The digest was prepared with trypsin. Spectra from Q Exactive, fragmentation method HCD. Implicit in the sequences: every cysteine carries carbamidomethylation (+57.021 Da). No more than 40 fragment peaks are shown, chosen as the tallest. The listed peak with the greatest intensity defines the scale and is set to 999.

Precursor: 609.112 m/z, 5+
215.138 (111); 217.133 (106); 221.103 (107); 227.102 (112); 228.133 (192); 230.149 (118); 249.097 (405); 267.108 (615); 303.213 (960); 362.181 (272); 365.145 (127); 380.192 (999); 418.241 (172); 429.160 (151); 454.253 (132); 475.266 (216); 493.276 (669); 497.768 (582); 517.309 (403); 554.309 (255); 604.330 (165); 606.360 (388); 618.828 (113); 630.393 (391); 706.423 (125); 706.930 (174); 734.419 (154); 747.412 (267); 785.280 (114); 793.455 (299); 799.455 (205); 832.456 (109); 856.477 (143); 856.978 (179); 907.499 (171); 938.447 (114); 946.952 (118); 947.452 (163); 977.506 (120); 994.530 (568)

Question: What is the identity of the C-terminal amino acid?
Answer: Arginine, symbol R.

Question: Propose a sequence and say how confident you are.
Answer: EHIIIQWTKPESDGGNEISNYLVDKR, secure

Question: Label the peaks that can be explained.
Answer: 303.213 = y2 | 418.241 = y3 | 517.309 = y4 | 630.393 = y5 | 793.455 = y6 | 907.499 = y7 | 454.253 = y7^2 | 994.530 = y8 | 497.768 = y8^2 | 554.309 = y9^2 | 618.828 = y10^2 | 946.952 = y17^2 | 267.108 = b2 | 380.192 = b3 | 493.276 = b4 | 606.360 = b5 | 734.419 = b6 | 977.506 = y8-NH3 | 938.447 = y17-NH3^2 | 249.097 = b2-H2O | 362.181 = b3-H2O | 475.266 = b4-H2O | 706.423 = a6 | 227.102 = int(PE) | 230.149 = int(TK) | 365.145 = int(SNY) | 429.160 = int(PESD) | 947.452 = y17^2 isotope